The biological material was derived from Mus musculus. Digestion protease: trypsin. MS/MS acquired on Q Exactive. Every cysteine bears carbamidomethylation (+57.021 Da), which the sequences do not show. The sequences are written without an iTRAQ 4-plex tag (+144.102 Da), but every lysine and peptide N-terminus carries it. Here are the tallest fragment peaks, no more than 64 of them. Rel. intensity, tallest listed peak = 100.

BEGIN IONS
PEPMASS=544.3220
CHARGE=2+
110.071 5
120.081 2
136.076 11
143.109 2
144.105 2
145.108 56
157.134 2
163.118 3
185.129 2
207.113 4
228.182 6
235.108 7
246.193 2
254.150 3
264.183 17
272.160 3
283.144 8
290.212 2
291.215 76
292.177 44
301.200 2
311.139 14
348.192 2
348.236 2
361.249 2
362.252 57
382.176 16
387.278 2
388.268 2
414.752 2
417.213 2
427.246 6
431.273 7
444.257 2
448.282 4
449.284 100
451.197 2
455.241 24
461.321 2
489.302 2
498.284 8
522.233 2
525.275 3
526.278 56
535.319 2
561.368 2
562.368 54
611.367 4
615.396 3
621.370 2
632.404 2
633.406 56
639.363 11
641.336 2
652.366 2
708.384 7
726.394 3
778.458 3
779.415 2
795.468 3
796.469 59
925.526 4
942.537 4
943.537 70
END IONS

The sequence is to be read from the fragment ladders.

Precursor: m/z 544.3220; charge: 2+; neutral mass: 1086.629 Da.

y ions, from the C-terminus, starting at water plus a proton (19.018):
y1 291.215: +272.197 = K(+144.10)
y2 362.252: +71.037 = A
y3 449.284: +87.032 = S
y4 562.368: +113.084 = L/I
y5 633.406: +71.038 = A
y6 796.469: +163.063 = Y
How far from the last y ion to MH+? 291.17 = F with the terminal +144.10

From a start of one proton (1.007), the b ions read from the N-terminal end:
b1 292.177: +291.170 = F with the terminal +144.10
b2 455.241: +163.064 = Y
b3 526.278: +71.037 = A
b4 639.363: +113.085 = L/I
b5 726.394: +87.031 = S
From the last b ion up to MH+ less water: 343.23 = a gap that could be A + K(+144.10)

The match is the peptide FYALSAK. Its calculated mass is 1086.632 Da. The masses do not tell L from I, so that choice is not read from the ladders.

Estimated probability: 0.99
Fragment ions: 120.08 (imm(F)), 136.08 (imm(Y)), 145.11 (whole tag), 157.13 (internal AL-CO), 185.13 (internal AL), 207.11 (internal YA-CO), 235.11 (internal YA), 254.15 (internal ALS-H2O), 264.18 (a1+), 272.16 (internal ALS), 291.22 (y1+), 292.18 (b1+), 348.19 (internal YAL), 362.25 (y2+), 427.25 (a2+), 431.27 (y3-H2O+), 449.28 (y3+), 455.24 (b2+), 498.28 (a3+), 526.28 (b3+), 535.32 (precursor-H2O++), 562.37 (y4+), 611.37 (a4+), 615.40 (y5-H2O+), 633.41 (y5+), 639.36 (b4+), 708.38 (b5-H2O+), 726.39 (b5+), 778.46 (y6-H2O+), 779.42 (b6-H2O+), 796.47 (y6+)